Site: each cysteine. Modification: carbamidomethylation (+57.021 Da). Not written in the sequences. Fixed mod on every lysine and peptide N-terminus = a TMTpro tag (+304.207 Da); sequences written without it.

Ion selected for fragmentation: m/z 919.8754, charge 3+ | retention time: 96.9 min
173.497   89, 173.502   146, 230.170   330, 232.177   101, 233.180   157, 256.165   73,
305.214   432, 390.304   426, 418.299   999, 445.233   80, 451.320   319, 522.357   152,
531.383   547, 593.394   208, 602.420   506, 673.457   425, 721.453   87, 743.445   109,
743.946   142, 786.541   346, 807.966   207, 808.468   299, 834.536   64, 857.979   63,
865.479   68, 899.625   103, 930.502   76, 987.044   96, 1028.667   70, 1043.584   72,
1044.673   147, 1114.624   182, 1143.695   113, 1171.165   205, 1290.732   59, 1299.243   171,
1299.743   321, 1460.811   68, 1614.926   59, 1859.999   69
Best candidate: LLAALLEDEGGNGRPLLQAAK, probability 99%
Modified residues: only the fixed ones; Elemental formula: C110[13C]14H211N29[15N]4O36; Monoisotopic mass: 2756.6046 Da; Mass error: -0.1 ppm; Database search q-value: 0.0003; Observed mass: 2756.604 Da; Order taken from the database: G10-R14, P15-L16
Ions assigned: 418.299 = b1 | 531.383 = b2 | 602.420 = b3 | 305.214 = tag ion | 390.304 = a1 | 673.457 = b4 | 786.541 = b5 | 451.320 = y1 | 808.468 = y13²⁺ 13C | 593.394 = y3 | 807.966 = y13²⁺ | 522.357 = y2 | 1044.673 = y7 | 743.946 = y12²⁺ 13C | 1143.695 = b8 | 743.445 = y12²⁺ | 899.625 = b6 | 721.453 = y4 | 256.165 = int LAA | 1028.667 = b7 | 865.479 = y14²⁺ | 834.536 = y5 | 1614.926 = y13

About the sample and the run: Biological source: Rattus norvegicus. The sample: material: whole brain. The protease here was trypsin. MS instrument: Orbitrap Fusion | fragmentation: HCD.